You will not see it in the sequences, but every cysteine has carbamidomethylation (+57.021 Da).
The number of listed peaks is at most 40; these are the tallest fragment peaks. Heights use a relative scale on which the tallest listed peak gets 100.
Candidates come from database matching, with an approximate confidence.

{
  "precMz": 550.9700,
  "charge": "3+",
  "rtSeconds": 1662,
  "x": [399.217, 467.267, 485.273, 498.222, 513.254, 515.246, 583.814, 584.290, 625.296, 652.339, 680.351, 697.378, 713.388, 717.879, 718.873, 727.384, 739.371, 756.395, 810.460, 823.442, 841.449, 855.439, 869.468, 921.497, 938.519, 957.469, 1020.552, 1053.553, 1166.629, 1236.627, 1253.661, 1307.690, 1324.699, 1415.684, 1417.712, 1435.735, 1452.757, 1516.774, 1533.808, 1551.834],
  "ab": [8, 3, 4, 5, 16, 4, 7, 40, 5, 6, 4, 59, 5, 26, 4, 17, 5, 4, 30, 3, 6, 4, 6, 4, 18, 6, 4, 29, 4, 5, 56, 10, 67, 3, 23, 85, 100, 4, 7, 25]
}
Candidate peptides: {"VVQASLDQLLANSHR": "high"}
Theoretical neutral mass: 1649.8849 Da; Measured neutral mass: 1649.888 Da
Explained peaks:
1452.757	y13
1435.735	y13-NH3
1324.699	y12
697.378	y6
1253.661	y11
584.290	y5
810.460	y7
1053.553	y9
717.879	y13-H2O^2
1551.834	y14
938.519	y8
513.254	y4
583.814	y10^2
1533.808	y14-H2O
841.449	b8
1236.627	y11-NH3
713.388	b7
921.497	y8-NH3
485.273	b5
1166.629	y10
680.351	y6-NH3
467.267	b5-H2O
823.442	b8-H2O

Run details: The sample was obtained from Phytophthora nicotianae. The sample: material: zoospore flagella membrane fraction; time: zoospore stage; medium: V8 liquid medium, then 2% water agar for 7 days, zoospores released in water; extract: membrane-enriched (Mem-PER), SDS-PAGE gel band in-gel tryptic digest. Enzyme: trypsin. Instrument of acquisition: timsTOF Pro.